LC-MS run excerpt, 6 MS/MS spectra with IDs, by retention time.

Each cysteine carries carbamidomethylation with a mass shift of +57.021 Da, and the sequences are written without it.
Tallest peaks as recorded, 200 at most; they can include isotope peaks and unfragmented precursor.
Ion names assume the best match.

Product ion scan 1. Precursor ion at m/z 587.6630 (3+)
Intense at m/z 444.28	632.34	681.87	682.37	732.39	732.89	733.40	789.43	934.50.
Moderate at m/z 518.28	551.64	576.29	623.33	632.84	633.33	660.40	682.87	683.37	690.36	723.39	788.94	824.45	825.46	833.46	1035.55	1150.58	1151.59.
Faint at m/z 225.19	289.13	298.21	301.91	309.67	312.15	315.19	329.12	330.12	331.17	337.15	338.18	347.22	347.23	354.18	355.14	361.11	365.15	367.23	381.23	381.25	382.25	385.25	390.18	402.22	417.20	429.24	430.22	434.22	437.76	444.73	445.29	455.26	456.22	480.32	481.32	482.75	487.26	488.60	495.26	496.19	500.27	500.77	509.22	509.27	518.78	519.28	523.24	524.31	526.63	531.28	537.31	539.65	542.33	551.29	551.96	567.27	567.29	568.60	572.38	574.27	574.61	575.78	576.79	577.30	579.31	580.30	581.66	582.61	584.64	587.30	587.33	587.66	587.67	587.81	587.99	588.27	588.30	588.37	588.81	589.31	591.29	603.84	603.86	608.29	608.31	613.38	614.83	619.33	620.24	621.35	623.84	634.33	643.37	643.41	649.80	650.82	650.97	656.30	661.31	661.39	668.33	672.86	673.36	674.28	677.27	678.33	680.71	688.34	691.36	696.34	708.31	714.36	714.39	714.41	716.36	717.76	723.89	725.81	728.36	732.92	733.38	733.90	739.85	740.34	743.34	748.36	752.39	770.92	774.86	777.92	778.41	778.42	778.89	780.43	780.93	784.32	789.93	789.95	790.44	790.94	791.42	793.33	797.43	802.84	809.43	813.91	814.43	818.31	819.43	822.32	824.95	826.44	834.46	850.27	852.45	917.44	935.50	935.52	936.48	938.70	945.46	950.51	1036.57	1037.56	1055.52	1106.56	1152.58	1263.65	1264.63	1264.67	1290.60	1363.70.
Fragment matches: [(347.23, "y3"), (444.28, "y4"), (572.38, "y5"), (732.39, "y6"), (833.46, "y7"), (934.50, "y8"), (1035.55, "y9"), (518.28, "y9^2+"), (1150.58, "y10"), (575.78, "y10^2+"), (1263.65, "y11"), (632.34, "y11^2+"), (681.87, "y12^2+"), (488.60, "y13^3+"), (788.94, "y14^2+"), (824.45, "y15^2+"), (298.21, "b3"), (714.39, "y6-H2O"), (509.27, "y9-H2O^2+"), (567.27, "y10-NH3^2+"), (623.33, "y11-H2O^2+"), (672.86, "y12-H2O^2+"), (673.36, "y12-NH3^2+"), (723.39, "y13-H2O^2+"), (780.43, "y14-NH3^2+"), (381.25, "b4-H2O"), (480.32, "b5-H2O"), (581.66, "parent-H2O^3+"), (587.66, "parent^3+"), (289.13, "CK internal"), (385.25, "AITV internal"), (390.18, "TCK internal"), (445.29, "y4 M+1"), (518.78, "y9^2+ M+1"), (519.28, "y9^2+ M+2"), (623.84, "y11-H2O^2+ M+1"), (632.84, "y11^2+ M+1"), (633.33, "y11^2+ M+2"), (682.37, "y12^2+ M+1"), (682.87, "y12^2+ M+2"), (683.37, "y12^2+ M+3"), (723.89, "y13-H2O^2+ M+1"), (824.95, "y15^2+ M+1"), (834.46, "y7 M+1"), (935.50, "y8 M+1"), (1151.59, "y10 M+1"), (1152.58, "y10 M+2")]
Proposed peptide: LAITVLDTTTCKPLSK (confidence 0.99)
Modifications: only the fixed ones
Formula: C77H137N19O25S
Calculated monoisotopic mass: 1759.9754 Da

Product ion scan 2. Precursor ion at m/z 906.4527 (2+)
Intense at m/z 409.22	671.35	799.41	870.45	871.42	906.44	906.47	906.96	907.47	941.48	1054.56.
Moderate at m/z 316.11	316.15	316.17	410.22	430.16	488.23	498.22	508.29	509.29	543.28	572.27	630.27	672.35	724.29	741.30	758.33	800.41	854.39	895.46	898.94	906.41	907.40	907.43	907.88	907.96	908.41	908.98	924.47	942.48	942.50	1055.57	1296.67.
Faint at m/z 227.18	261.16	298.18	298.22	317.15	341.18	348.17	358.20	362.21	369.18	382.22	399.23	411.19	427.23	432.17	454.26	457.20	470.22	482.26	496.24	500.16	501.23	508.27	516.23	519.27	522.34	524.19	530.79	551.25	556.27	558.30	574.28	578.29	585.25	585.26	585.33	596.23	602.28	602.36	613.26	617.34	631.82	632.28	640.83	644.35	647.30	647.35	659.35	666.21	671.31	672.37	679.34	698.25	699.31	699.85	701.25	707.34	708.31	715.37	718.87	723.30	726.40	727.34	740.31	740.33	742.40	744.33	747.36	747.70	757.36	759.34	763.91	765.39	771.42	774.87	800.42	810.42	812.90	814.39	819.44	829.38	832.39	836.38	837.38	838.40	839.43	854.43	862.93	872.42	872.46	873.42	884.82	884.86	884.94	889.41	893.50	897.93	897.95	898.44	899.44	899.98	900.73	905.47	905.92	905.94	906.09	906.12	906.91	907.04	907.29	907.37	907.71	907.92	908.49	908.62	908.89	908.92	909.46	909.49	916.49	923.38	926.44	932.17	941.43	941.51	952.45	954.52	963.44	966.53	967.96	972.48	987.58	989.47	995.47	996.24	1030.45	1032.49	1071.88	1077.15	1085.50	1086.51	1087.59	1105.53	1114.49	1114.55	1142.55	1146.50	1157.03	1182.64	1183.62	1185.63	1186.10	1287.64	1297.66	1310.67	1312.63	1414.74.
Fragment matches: [(409.22, "y3"), (508.29, "y4"), (671.35, "y5"), (799.41, "y6"), (870.45, "y7"), (941.48, "y8"), (1054.56, "y9"), (1182.64, "y10"), (1296.67, "y11"), (862.93, "y15^2+"), (316.15, "b3"), (516.23, "b5"), (630.27, "b6"), (758.33, "b7"), (871.42, "b8"), (924.47, "y8-NH3"), (519.27, "y9-NH3^2+"), (854.43, "y15-NH3^2+"), (498.22, "b5-H2O"), (740.33, "b7-H2O"), (741.30, "b7-NH3"), (854.39, "b8-NH3"), (995.47, "b10-H2O"), (488.23, "a5"), (602.28, "a6"), (897.93, "parent-NH3^2+"), (316.11, "DEA internal"), (427.23, "ANQL internal"), (672.35, "y5 M+1"), (759.34, "b7 M+1"), (800.41, "y6 M+1"), (872.42, "b8 M+1"), (898.44, "parent-NH3^2+ M+1"), (942.48, "y8 M+1"), (1055.57, "y9 M+1"), (1297.66, "y11 M+1")]
Proposed peptide: SIDEANQLAAQYVFSR (confidence 0.99)
Modifications: none
Formula: C79H122N22O27
Calculated monoisotopic mass: 1810.8850 Da

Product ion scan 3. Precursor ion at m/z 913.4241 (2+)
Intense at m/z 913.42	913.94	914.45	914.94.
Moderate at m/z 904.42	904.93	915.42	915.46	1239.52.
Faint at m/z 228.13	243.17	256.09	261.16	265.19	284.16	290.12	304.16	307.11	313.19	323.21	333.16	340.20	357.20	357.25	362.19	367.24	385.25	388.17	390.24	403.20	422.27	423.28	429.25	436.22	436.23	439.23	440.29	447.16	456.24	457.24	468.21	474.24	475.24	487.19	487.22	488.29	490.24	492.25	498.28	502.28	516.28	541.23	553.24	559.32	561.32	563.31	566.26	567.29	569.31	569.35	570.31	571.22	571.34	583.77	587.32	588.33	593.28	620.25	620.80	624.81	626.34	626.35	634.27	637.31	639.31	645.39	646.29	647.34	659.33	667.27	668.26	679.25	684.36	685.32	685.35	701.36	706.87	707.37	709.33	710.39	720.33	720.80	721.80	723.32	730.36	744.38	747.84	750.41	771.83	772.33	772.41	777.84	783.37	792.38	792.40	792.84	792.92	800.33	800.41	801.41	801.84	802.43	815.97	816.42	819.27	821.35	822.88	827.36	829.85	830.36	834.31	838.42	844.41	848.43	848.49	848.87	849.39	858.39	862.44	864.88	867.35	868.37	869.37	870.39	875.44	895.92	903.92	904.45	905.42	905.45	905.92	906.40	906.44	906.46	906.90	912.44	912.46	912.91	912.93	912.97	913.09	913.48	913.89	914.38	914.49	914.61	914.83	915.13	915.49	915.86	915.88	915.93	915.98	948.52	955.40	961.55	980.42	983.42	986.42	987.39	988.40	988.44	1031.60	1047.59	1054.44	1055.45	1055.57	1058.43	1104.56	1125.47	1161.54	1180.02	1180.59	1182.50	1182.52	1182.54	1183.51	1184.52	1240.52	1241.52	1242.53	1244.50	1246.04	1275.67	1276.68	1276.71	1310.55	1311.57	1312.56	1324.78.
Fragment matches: [(304.16, "y2"), (490.24, "y3"), (637.31, "y4"), (868.37, "y6"), (983.42, "y7"), (1054.44, "y8"), (1125.47, "y9"), (1182.50, "y10"), (1239.52, "y11"), (1310.55, "y12"), (771.83, "y14^2+"), (800.33, "y15^2+"), (385.25, "b4"), (516.28, "b5"), (587.32, "b6"), (701.36, "b8"), (772.41, "b9"), (367.24, "b4-H2O"), (498.28, "b5-H2O"), (569.31, "b6-H2O"), (626.34, "b7-H2O"), (357.25, "a4"), (488.29, "a5"), (904.42, "parent-H2O^2+"), (913.42, "parent^2+"), (403.20, "LGTM internal"), (570.31, "b6-H2O M+1"), (772.33, "y14^2+ M+1"), (869.37, "y6 M+1"), (1055.45, "y8 M+1"), (1183.51, "y10 M+1"), (1240.52, "y11 M+1"), (1241.52, "y11 M+2"), (1242.53, "y11 M+3")]
Proposed peptide: LLGTMAGGAADCAFWER (confidence 0.99)
Modifications: only the fixed ones
Formula: C79H120N22O24S2
Calculated monoisotopic mass: 1824.8287 Da

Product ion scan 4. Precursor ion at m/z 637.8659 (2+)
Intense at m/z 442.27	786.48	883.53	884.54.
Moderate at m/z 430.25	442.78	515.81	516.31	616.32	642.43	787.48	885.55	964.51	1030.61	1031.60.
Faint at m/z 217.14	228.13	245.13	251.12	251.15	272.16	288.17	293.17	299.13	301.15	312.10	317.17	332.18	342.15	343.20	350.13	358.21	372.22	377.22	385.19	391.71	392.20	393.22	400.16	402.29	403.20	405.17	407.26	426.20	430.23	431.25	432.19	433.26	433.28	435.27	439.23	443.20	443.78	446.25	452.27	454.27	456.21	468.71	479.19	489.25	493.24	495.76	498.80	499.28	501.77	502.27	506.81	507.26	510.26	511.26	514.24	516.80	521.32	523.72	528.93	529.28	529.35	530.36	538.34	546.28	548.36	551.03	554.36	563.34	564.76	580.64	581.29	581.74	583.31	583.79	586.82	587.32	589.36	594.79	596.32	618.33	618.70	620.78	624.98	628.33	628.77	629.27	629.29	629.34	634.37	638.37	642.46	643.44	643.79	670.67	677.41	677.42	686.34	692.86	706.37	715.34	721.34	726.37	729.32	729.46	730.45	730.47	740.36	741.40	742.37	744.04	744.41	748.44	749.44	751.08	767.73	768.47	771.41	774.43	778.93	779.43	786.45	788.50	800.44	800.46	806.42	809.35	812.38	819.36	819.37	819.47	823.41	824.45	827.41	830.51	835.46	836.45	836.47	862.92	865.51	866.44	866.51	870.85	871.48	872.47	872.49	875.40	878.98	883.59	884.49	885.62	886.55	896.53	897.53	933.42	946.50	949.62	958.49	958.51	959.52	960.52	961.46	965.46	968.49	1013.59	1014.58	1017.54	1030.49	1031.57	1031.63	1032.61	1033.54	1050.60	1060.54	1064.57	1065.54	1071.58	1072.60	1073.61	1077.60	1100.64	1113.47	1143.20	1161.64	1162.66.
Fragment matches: [(529.35, "y4"), (642.43, "y5"), (729.46, "y6"), (786.48, "y7"), (883.53, "y8"), (442.27, "y8^2+"), (1030.61, "y9"), (515.81, "y9^2+"), (1161.64, "y10"), (245.13, "b2"), (392.20, "b3"), (489.25, "b4"), (768.47, "y7-H2O"), (866.51, "y8-NH3"), (433.26, "y8-H2O^2+"), (506.81, "y9-H2O^2+"), (217.14, "a2"), (442.78, "y8^2+ M+1"), (516.31, "y9^2+ M+1"), (787.48, "y7 M+1"), (884.54, "y8 M+1"), (885.55, "y8 M+2"), (886.55, "y8 M+3"), (1031.60, "y9 M+1"), (1032.61, "y9 M+2")]
Proposed peptide: LMFPGSLQLLR (confidence 0.95)
Modifications: none
Formula: C59H99N15O14S
Calculated monoisotopic mass: 1273.7217 Da

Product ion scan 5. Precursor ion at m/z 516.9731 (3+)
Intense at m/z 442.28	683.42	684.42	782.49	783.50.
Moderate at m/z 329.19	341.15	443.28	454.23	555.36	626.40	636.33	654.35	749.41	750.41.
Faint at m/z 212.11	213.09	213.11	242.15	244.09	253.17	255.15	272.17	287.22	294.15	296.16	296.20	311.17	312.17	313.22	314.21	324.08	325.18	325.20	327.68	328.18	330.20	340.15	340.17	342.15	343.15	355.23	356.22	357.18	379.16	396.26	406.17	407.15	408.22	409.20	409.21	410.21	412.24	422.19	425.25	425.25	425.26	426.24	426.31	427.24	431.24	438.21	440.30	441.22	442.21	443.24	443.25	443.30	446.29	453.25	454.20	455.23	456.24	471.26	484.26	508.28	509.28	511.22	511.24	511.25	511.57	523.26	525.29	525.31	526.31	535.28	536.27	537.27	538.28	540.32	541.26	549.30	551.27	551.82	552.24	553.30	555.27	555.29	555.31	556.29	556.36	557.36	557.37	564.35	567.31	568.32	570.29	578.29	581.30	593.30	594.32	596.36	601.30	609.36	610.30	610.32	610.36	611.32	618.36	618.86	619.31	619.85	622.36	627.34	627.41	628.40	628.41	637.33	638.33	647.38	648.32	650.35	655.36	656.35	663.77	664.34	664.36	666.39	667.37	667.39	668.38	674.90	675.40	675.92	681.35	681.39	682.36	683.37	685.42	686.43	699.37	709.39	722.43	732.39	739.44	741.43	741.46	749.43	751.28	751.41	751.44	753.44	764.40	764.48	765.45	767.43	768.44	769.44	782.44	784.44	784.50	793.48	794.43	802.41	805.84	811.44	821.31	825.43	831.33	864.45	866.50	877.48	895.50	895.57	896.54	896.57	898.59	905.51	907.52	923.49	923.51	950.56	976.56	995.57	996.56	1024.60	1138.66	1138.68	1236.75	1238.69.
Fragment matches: [(272.17, "y2"), (329.19, "y3"), (442.28, "y4"), (555.36, "y5"), (626.40, "y6"), (683.42, "y7"), (782.49, "y8"), (895.57, "y9"), (1024.60, "y10"), (1138.66, "y11"), (618.36, "y12^2+"), (674.90, "y13^2+"), (314.21, "b3"), (525.31, "b5"), (654.35, "b6"), (767.43, "b7"), (866.50, "b8"), (923.51, "b9"), (312.17, "y3-NH3"), (425.25, "y4-NH3"), (666.39, "y7-NH3"), (765.45, "y8-NH3"), (609.36, "y12-H2O^2+"), (296.20, "b3-H2O"), (508.28, "b5-NH3"), (636.33, "b6-H2O"), (749.41, "b7-H2O"), (750.41, "b7-NH3"), (905.51, "b9-H2O"), (976.56, "b10-H2O"), (739.44, "a7"), (242.15, "GAI internal"), (244.09, "NE internal"), (325.18, "LPN internal"), (341.15, "PNE internal"), (355.23, "GAII internal"), (357.18, "NEL internal"), (426.24, "TLPN internal"), (454.23, "LPNE internal"), (553.30, "PNELV internal"), (610.32, "PNELVG internal"), (330.20, "y3 M+1"), (342.15, "PNE internal M+1"), (427.24, "TLPN internal M+1"), (443.28, "y4 M+1"), (455.23, "LPNE internal M+1"), (456.24, "LPNE internal M+2"), (509.28, "b5-NH3 M+1"), (526.31, "b5 M+1"), (556.36, "y5 M+1"), (557.37, "y5 M+2"), (611.32, "PNELVG internal M+1"), (618.86, "y12^2+ M+1"), (627.41, "y6 M+1"), (628.41, "y6 M+2"), (684.42, "y7 M+1"), (685.42, "y7 M+2"), (686.43, "y7 M+3"), (783.50, "y8 M+1"), (784.50, "y8 M+2"), (896.57, "y9 M+1")]
Proposed peptide: VTLPNELVGAIIGPR (confidence 0.99)
Modifications: none
Formula: C70H121N19O20
Calculated monoisotopic mass: 1547.9035 Da

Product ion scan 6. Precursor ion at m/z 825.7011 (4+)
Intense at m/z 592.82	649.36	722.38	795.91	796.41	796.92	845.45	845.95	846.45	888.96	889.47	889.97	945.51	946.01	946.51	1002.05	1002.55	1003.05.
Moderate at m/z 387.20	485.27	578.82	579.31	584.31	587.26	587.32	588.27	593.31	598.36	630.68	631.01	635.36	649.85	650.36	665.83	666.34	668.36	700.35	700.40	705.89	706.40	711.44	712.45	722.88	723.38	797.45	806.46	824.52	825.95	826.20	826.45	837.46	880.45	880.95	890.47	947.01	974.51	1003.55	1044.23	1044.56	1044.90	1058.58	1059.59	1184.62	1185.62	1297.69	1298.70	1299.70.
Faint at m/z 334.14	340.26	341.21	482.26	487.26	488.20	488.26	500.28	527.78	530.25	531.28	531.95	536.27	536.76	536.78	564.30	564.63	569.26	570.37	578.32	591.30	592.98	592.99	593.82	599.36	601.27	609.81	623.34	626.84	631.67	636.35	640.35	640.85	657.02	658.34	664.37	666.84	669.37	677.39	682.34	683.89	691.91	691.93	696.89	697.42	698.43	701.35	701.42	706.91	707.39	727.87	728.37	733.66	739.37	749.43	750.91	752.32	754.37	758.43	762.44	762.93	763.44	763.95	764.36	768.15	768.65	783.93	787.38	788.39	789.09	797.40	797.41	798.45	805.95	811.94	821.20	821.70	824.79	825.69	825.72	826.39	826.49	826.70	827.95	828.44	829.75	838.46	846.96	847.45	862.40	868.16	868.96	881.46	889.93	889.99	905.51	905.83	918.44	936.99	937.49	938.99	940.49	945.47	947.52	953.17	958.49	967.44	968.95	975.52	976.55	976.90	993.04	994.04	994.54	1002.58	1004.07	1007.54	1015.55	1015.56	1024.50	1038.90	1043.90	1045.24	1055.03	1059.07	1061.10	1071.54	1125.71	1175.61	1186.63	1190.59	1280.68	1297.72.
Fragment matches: [(387.20, "y3"), (500.28, "y4"), (587.32, "y5"), (700.40, "y6"), (837.46, "y7"), (974.51, "y8"), (665.83, "y11^2+"), (722.38, "y12^2+"), (795.91, "y13^2+"), (845.45, "y14^2+"), (888.96, "y15^2+"), (592.98, "y15^3+"), (945.51, "y16^2+"), (630.68, "y16^3+"), (1002.05, "y17^2+"), (668.36, "y17^3+"), (1058.58, "y18^2+"), (976.55, "y25^3+"), (1043.90, "y27^3+"), (488.20, "b5"), (601.27, "b6"), (700.35, "b7"), (828.44, "b8"), (1071.54, "b10"), (536.27, "b10^2+"), (1184.62, "b11"), (592.82, "b11^2+"), (1297.69, "b12"), (649.36, "b12^2+"), (705.89, "b13^2+"), (762.44, "b14^2+"), (805.95, "b15^2+"), (787.38, "y13-NH3^2+"), (880.45, "y15-NH3^2+"), (936.99, "y16-NH3^2+"), (993.04, "y17-H2O^2+"), (682.34, "b7-H2O"), (584.31, "b11-NH3^2+"), (1280.68, "b12-NH3"), (640.35, "b12-H2O^2+"), (696.89, "b13-H2O^2+"), (797.45, "b15-NH3^2+"), (846.96, "b16-NH3^2+"), (821.20, "parent-H2O^4+"), (340.26, "LLI internal"), (485.27, "KENL internal"), (536.78, "b10^2+ M+1"), (593.31, "b11^2+ M+1"), (593.82, "b11^2+ M+2"), (631.01, "y16^3+ M+1"), (640.85, "b12-H2O^2+ M+1"), (649.85, "b12^2+ M+1"), (650.36, "b12^2+ M+2"), (666.34, "y11^2+ M+1"), (666.84, "y11^2+ M+2"), (701.35, "b7 M+1"), (706.40, "b13^2+ M+1"), (706.91, "b13^2+ M+2"), (722.88, "y12^2+ M+1"), (723.38, "y12^2+ M+2"), (796.41, "y13^2+ M+1"), (796.92, "y13^2+ M+2"), (797.41, "y13^2+ M+3"), (838.46, "y7 M+1"), (845.95, "y14^2+ M+1"), (846.45, "y14^2+ M+2"), (880.95, "y15-NH3^2+ M+1"), (881.46, "y15-NH3^2+ M+2"), (889.47, "y15^2+ M+1"), (889.97, "y15^2+ M+2"), (890.47, "y15^2+ M+3"), (937.49, "y16-NH3^2+ M+1"), (946.01, "y16^2+ M+1"), (946.51, "y16^2+ M+2"), (947.01, "y16^2+ M+3"), (975.52, "y8 M+1"), (1002.55, "y17^2+ M+1"), (1003.05, "y17^2+ M+2"), (1003.55, "y17^2+ M+3"), (1044.23, "y27^3+ M+1"), (1044.56, "y27^3+ M+2"), (1044.90, "y27^3+ M+3"), (1185.62, "b11 M+1"), (1298.70, "b12 M+1"), (1299.70, "b12 M+2")]
Proposed peptide: GLSDDIVKENLLIISVFLNNQHHLSLPDR (confidence 0.98)
Modifications: none
Formula: C147H239N41O45
Calculated monoisotopic mass: 3298.7674 Da

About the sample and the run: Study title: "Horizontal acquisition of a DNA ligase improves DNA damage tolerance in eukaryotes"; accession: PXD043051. Biological source: Adineta vaga. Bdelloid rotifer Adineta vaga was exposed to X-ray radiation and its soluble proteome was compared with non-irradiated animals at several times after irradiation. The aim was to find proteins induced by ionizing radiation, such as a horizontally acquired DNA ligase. Sample conditions: material: whole animal soluble protein extract. The digest was prepared with trypsin. Which instrument? timsTOF Pro.